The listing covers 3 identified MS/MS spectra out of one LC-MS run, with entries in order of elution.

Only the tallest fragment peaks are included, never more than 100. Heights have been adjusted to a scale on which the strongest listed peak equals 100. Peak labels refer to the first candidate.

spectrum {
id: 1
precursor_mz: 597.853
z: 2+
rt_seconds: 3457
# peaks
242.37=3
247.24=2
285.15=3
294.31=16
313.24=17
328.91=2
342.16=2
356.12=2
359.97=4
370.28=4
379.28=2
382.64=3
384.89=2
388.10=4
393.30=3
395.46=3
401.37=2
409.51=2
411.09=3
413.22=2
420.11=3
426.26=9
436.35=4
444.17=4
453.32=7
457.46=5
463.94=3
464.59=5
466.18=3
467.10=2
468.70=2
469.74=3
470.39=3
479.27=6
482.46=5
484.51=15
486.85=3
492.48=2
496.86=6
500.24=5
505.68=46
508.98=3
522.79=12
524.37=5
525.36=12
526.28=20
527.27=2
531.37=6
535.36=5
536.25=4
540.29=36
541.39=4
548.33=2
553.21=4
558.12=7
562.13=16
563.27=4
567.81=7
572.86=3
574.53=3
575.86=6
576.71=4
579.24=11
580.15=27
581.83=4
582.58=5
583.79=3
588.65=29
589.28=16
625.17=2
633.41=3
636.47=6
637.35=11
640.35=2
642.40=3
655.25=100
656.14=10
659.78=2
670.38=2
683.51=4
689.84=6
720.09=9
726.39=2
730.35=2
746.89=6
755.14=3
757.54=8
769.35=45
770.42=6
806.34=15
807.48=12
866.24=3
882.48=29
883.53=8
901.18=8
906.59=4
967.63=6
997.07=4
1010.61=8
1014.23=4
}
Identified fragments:
294.31 → y2
655.25 → y5
769.35 → y6
882.48 → y7
1010.61 → y8
505.68 → y8(2+)
313.24 → b3
426.26 → b4
540.29 → b5
637.35 → b6
285.15 → a3
588.65 → prec-H2O(2+)
541.39 → b5 M+1
656.14 → y5 M+1
770.42 → y6 M+1
883.53 → y7 M+1
What it could be:
1) AIQLNPTYIR(+6.02) (near certain)
From protein: Tetratricopeptide repeat protein 1 (Ttc1, Q91Z38) | Protein's organism: Mus musculus | Order not shown by the fragments: A1-I2, T7-Y8, I9-R10

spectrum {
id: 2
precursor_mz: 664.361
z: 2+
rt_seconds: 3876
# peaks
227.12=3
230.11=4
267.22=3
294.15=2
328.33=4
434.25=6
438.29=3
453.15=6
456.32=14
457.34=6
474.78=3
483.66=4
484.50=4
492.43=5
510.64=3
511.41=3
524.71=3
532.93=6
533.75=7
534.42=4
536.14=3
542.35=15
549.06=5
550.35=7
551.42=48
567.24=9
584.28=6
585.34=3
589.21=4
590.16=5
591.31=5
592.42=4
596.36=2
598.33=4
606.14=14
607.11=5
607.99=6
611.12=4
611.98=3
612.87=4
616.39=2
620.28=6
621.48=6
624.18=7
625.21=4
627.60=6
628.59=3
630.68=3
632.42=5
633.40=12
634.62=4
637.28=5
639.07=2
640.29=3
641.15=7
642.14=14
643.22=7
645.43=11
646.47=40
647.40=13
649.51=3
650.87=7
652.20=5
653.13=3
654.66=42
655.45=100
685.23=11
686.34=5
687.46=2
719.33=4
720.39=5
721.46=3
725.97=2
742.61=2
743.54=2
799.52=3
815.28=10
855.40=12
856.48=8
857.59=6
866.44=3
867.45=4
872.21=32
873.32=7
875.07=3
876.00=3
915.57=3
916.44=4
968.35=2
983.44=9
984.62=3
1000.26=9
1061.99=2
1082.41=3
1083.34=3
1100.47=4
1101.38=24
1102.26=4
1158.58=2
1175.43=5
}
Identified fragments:
453.15 → y3
567.24 → y4
815.28 → y6
872.21 → y7
1000.26 → y8
1101.38 → y9
551.42 → y9(2+)
227.12 → b2
456.32 → b4
1175.43 → b10
855.40 → y7-NH3
983.44 → y8-NH3
542.35 → y9-H2O(2+)
642.14 → b6-H2O
655.45 → prec-H2O(2+)
856.48 → y7-NH3 M+1
873.32 → y7 M+1
984.62 → y8-NH3 M+1
1102.26 → y9 M+1
What it could be:
1) LLTQGFTNWNK(+6.02) (near certain)
From protein: SWI/SNF-related matrix-associated actin-dependent regulator of chromatin subfamily A member 5 (Smarca5, Q91ZW3) | Protein's organism: Mus musculus | Order not shown by the fragments: F6-T7, W9-N10

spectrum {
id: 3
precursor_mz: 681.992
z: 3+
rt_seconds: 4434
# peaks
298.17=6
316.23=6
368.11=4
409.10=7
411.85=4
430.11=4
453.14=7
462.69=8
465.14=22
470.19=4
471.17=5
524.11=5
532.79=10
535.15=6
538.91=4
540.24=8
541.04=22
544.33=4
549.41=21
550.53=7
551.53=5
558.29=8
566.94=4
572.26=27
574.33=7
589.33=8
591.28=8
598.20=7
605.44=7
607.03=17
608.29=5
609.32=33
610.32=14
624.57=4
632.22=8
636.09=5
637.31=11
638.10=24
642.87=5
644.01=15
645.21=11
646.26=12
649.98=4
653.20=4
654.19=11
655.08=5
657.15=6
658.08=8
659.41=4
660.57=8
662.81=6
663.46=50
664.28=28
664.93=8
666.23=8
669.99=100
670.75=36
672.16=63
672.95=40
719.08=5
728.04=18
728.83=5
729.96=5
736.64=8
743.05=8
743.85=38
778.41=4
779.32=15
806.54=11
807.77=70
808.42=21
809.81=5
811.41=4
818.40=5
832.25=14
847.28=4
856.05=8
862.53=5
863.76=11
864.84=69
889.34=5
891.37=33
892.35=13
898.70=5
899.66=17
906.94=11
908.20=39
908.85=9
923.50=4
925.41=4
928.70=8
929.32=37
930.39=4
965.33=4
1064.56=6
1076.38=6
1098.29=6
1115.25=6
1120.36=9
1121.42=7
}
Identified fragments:
409.10 → y3
572.26 → y4
832.25 → y6
929.32 → y7
743.85 → y11(2+)
779.32 → y12(2+)
807.77 → y13(2+)
864.84 → y14(2+)
908.20 → y15(2+)
663.46 → y17(3+)
316.23 → b4
430.11 → b5
607.03 → b12(2+)
818.40 → b15(2+)
470.19 → b6-NH3
540.24 → b7-H2O
654.19 → b8-NH3
549.41 → b11-H2O(2+)
728.04 → b14-H2O(2+)
558.29 → b7 or b11(2+)
655.08 → b8-NH3 M+1
930.39 → y7 M+1
What it could be:
1) GGNSNGALC(+57.02)HFPFLYNNR(+6.02) (near certain)
From protein: Fibronectin (Fn1, P11276) | Protein's organism: Mus musculus | Order not shown by the fragments: G2-N3, L8-F11, F13-L14, N16-R18

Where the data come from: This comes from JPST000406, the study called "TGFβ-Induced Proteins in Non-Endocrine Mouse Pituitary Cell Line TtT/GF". Sample: Mus musculus. Conditions of this sample: strain: TtT/GF; material: cultured cells; silac mix: vehicle (light) and SB431542 TGFβ receptor I inhibitor (heavy); fraction: fraction 22. Digestion was done with trypsin. Measurements were performed with LTQ Orbitrap as the instrument. Low-resolution MS/MS; allow 0.5 m/z on fragment masses.